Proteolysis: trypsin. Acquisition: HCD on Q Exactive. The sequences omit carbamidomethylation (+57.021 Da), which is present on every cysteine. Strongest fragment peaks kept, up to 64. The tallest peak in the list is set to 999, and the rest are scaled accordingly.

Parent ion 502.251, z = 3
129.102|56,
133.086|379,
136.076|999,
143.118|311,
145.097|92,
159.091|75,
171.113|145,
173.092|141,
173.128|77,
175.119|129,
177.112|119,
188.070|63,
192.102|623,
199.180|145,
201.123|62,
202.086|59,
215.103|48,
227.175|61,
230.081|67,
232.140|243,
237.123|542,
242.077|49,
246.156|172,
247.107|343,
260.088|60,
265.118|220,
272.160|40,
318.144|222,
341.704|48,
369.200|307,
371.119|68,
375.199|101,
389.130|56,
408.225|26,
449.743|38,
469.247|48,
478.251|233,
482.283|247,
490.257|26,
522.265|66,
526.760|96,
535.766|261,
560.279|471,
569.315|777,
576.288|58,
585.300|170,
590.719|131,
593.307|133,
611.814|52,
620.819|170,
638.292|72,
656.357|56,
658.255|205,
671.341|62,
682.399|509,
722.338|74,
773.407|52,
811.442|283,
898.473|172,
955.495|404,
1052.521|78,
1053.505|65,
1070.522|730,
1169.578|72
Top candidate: YTAVDGSELSLHGR
Probability: 0.99
Calculated monoisotopic mass: 1503.7318 Da
Intensity explained: 72%
Cleavages seen: 13 of 13
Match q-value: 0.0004
Observed mass: 1503.731 Da
Order taken from the database: none
Peak labels:
136.076,immonium Y
143.118,internal AV-CO
145.097,internal TA-CO
171.113,internal AV
173.092,internal TA
173.128,internal LS-CO
175.119,y1+
201.123,internal LS
215.103,internal VD
232.140,y2+
237.123,a2+
242.077,internal DGS-H2O
247.107,b2-H2O+
260.088,internal DGS
265.118,b2+
272.160,internal TAV
318.144,b3-H2O+
341.704,y6++
369.200,y3+
389.130,internal DGSE
449.743,y8++
469.247,y9-H2O++
478.251,y9++
482.283,y4+
526.760,y10-H2O++
535.766,y10++
569.315,y5+
576.288,y11-H2O++
585.300,y11++
611.814,y12-H2O++
620.819,y12++
671.341,y13++
682.399,y6+
811.442,y7+
898.473,y8+
955.495,y9+
1052.521,y10-H2O+
1053.505,y10-NH3+
1070.522,y10+